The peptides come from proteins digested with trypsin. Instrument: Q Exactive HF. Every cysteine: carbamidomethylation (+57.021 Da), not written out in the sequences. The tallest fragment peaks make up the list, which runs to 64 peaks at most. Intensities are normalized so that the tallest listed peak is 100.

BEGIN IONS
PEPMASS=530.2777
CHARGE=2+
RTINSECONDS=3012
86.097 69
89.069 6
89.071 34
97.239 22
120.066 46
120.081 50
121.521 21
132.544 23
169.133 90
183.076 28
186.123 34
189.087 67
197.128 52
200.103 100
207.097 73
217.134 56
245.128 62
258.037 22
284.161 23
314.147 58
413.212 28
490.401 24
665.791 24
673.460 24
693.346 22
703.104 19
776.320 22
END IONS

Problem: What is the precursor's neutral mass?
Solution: 1058.541 Da, where the mass equals 2 times (m/z − 1.00728).

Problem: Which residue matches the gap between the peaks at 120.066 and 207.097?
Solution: The two peaks differ by 87.031; this matches serine (S), residue mass 87.032.

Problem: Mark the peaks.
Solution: 120.066 is y1 | 207.097 is y2 | 200.103 is b2 | 314.147 is b3 | 413.212 is b4 | 189.087 is y2-H2O | 183.076 is b2-NH3 | 169.133 is int VP-CO | 197.128 is int VP | 217.134 is int PF-CO | 245.128 is int PF | 284.161 is int PVS | 120.081 is imm. F

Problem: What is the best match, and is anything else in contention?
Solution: AQNVPFPVST (99%)

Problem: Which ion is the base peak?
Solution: The peak at m/z 200.103 is assigned to b2, which represents the first 2 residues (AQ), charge 1+.